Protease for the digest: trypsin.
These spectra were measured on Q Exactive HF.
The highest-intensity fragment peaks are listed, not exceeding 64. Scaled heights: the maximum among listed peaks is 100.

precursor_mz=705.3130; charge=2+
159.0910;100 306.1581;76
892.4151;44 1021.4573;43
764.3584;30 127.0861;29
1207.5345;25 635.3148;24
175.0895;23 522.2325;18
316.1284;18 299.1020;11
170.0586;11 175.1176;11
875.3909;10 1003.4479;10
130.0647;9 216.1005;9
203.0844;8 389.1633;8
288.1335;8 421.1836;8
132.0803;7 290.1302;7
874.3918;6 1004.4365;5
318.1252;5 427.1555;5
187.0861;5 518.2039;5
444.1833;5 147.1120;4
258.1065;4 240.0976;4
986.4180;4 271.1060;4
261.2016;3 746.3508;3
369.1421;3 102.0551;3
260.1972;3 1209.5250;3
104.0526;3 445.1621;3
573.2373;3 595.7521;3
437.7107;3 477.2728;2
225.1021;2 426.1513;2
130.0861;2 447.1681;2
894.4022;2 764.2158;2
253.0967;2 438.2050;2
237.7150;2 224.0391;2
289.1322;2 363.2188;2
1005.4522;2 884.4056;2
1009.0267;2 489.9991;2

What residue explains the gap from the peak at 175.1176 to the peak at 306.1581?
Taking the difference yields 131.0405, in agreement with methionine (M), residue mass 131.0405.

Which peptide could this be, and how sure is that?
AMWEQELTDMR
P(correct): 99%

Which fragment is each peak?
102.0551 is immonium E, 104.0526 is immonium M, 159.0910 is immonium W, 175.0895 is a(2), 175.1176 is y(1), 203.0844 is b(2), 240.0976 is int(EQ-18), 258.1065 is int(EQ), 288.1335 is int(WE-28), 289.1322 is y(2)-17, 290.1302 is int(MW-28), 306.1581 is y(2), 316.1284 is int(WE), 318.1252 is int(MW), 389.1633 is b(3), 421.1836 is y(3), 437.7107 is y(7)-18^2, 444.1833 is int(WEQ), 447.1681 is int(MWE), 518.2039 is b(4), 522.2325 is y(4), 595.7521 is y(9)-17^2, 635.3148 is y(5), 746.3508 is y(6)-18, 764.3584 is y(6), 875.3909 is y(7)-17, 892.4151 is y(7), 1003.4479 is y(8)-18, 1004.4365 is y(8)-17, 1021.4573 is y(8), 1207.5345 is y(9)